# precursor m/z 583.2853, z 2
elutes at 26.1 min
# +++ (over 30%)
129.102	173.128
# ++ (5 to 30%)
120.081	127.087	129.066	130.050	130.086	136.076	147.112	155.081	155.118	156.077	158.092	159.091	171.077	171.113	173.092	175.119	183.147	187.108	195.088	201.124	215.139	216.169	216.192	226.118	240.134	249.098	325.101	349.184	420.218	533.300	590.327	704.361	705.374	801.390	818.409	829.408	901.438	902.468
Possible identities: {"TVM[Oxidation]NNGIASSR": "99%"}
Chemical formula: C45H80N16O18S
Precursor mass error: +0.3 ppm
Measured neutral mass: 1164.556 Da
Matched peaks: a2+ at 173.128 | y1+ at 175.119 | y8+ at 818.409 | y4+ at 420.218 | y6+ at 590.327 | y3+ at 349.184 | b2+ at 201.124 | y1-NH3+ at 158.092 | y8-NH3+ at 801.390 | y5+ at 533.300 | y7+ at 704.361

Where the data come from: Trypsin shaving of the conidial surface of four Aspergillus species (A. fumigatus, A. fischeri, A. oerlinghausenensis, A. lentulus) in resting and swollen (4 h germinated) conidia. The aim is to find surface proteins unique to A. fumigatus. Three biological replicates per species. Conditions of this sample: material: conidial surface peptides (trypsin shaving); medium: potato dextrose agar. The protease here was trypsin. Which instrument? Q Exactive HF.